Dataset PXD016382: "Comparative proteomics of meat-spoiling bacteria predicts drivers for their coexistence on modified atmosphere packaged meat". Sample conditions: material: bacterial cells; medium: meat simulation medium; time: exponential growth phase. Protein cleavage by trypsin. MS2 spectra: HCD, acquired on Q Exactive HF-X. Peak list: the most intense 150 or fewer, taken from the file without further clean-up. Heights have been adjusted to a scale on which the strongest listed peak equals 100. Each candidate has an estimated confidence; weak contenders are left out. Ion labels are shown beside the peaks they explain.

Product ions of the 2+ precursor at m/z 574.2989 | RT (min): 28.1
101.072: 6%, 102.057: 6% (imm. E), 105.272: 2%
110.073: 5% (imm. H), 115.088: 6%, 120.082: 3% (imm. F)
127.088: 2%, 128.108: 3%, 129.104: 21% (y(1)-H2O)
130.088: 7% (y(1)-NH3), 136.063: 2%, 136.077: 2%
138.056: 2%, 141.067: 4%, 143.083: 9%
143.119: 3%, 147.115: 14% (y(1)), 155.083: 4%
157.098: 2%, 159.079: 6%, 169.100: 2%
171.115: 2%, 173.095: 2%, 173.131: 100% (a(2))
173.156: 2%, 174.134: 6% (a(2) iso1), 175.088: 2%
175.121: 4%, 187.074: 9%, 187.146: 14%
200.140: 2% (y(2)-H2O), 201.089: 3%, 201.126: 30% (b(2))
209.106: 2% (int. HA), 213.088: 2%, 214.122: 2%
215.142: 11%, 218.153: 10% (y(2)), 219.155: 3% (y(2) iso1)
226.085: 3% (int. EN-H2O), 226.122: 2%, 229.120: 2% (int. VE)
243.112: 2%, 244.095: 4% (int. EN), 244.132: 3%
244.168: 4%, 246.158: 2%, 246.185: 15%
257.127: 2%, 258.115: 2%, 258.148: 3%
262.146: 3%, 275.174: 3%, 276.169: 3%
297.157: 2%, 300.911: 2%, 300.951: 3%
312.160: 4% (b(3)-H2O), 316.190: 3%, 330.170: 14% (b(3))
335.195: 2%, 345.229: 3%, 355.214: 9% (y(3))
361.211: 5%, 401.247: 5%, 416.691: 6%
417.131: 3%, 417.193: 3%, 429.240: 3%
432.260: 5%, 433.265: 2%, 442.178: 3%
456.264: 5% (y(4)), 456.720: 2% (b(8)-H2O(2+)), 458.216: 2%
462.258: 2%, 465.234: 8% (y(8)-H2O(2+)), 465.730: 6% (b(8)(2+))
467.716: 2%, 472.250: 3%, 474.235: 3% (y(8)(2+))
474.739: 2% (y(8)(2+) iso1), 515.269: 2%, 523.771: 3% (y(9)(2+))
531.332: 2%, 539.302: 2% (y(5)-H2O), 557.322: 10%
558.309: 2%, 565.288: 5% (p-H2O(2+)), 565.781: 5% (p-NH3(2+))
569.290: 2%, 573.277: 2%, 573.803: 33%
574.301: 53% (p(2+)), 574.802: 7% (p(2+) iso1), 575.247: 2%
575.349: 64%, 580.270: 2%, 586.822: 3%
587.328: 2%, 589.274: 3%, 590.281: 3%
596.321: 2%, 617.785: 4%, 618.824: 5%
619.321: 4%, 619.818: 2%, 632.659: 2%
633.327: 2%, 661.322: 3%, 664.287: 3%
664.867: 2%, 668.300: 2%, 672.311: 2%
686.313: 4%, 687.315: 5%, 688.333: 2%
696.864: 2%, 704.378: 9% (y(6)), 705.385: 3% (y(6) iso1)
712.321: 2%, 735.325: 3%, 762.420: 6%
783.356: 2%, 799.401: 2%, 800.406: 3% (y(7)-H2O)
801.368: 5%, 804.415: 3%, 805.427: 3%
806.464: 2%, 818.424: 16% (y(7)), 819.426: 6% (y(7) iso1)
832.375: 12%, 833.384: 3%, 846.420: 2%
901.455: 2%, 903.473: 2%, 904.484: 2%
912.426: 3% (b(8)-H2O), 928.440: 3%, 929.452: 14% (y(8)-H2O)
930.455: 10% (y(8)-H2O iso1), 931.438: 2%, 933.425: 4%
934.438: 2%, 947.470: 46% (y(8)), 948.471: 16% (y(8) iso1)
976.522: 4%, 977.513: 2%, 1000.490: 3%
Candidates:
1) TVENFTTHAK	high
Monoisotopic mass: 1146.5669 Da
Precursor error: +14.2 ppm
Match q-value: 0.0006
Neutral mass: 1146.583 Da
Residues whose order the peaks leave open: F5-T6